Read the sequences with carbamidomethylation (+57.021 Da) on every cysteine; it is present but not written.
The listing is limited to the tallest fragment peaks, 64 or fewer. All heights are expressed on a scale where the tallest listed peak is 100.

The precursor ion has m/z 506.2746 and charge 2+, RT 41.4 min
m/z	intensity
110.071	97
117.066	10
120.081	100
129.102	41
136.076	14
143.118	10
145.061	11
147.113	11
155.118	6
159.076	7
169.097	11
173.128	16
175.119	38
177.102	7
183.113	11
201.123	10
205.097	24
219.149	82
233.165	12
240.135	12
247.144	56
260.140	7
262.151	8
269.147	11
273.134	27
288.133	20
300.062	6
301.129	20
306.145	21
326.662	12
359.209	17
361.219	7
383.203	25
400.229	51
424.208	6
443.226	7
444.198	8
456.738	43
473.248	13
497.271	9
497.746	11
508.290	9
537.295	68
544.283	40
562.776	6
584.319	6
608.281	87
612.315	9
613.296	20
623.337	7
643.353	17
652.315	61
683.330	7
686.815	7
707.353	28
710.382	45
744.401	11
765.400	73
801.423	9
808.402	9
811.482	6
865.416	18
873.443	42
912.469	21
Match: VFIDHPQR
Assignment confidence: 99%
Molecular formula: C46H70N14O12 | Calculated monoisotopic mass: 1010.5298 Da | Mass error: +4.8 ppm | Bond coverage: 6 of 7 | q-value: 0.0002 | Neutral mass: 1010.535 Da | Order not fixed by the main ion series: P6-Q7
Marked peaks:
110.071	97	imm. H
117.066	10	none
120.081	100	imm. F
129.102	41	none
136.076	14	none
143.118	10	none
145.061	11	none
147.113	11	none
155.118	6	none
159.076	7	none
169.097	11	none
173.128	16	none
175.119	38	y1
177.102	7	none
183.113	11	none
201.123	10	none
205.097	24	none
219.149	82	a2
233.165	12	none
240.135	12	none
247.144	56	b2
260.140	7	none
262.151	8	none
269.147	11	y4 2+
273.134	27	none
288.133	20	none
300.062	6	none
301.129	20	none
306.145	21	none
326.662	12	y5 2+
359.209	17	none
361.219	7	none
383.203	25	y6 2+
400.229	51	y3
424.208	6	none
443.226	7	none
444.198	8	none
456.738	43	y7 2+
473.248	13	none
497.271	9	precursor-H2O 2+
497.746	11	none
508.290	9	none
537.295	68	none
544.283	40	none
562.776	6	none
584.319	6	a5
608.281	87	none
612.315	9	b5
613.296	20	none
623.337	7	none
643.353	17	none
652.315	61	y5
683.330	7	none
686.815	7	none
707.353	28	none
710.382	45	none
744.401	11	none
765.400	73	y6
801.423	9	none
808.402	9	none
811.482	6	none
865.416	18	none
873.443	42	none
912.469	21	y7
Further peaks fit a co-eluting peptide: FGTVASQM(+15.99)R (2+, m/z 506.75): b2 (205.097), b3 (306.145), y5 (608.281), y6 (707.353), y7 (808.402), y8 (865.416)

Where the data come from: Digested with trypsin. Fragmentation: HCD; instrument: Orbitrap Exploris 480.